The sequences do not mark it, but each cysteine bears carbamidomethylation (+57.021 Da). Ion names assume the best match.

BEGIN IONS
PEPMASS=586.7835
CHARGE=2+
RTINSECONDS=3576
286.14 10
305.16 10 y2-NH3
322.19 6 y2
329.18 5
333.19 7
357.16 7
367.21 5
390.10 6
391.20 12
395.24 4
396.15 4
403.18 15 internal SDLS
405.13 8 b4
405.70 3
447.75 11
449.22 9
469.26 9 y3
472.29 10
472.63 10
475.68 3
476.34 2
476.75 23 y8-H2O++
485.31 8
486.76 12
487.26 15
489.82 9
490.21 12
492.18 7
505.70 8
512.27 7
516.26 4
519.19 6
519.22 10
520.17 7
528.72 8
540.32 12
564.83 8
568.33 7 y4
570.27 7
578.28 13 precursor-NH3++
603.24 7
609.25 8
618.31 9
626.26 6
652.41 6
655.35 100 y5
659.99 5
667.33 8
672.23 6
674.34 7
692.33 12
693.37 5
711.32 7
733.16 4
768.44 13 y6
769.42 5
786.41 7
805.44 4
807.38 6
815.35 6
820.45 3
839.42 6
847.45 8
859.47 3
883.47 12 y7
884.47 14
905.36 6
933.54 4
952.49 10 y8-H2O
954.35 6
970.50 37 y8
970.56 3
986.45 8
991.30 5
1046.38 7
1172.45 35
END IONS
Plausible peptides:
#1 SDSDLSVFFR: 99%
Formula: C52H77N13O18 | Theoretical neutral mass: 1171.5510 Da | Precursor mass error: +1.3 ppm | Matched intensity: 36% | Backbone bonds with an ion: 7 of 9 | Protein: Probable pectinesterase/pectinesterase inhibitor 44 (PME44, Q9SMY7) | Position in protein: 323-332 | Organism: Arabidopsis thaliana | Measured neutral mass: 1171.552 Da | Order taken from the database: S1-D2, F9-R10

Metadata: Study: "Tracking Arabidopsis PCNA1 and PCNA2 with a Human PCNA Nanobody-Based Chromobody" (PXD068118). The specimen is from Arabidopsis thaliana. Protein cleavage by trypsin. Instrument used: timsTOF Pro 2.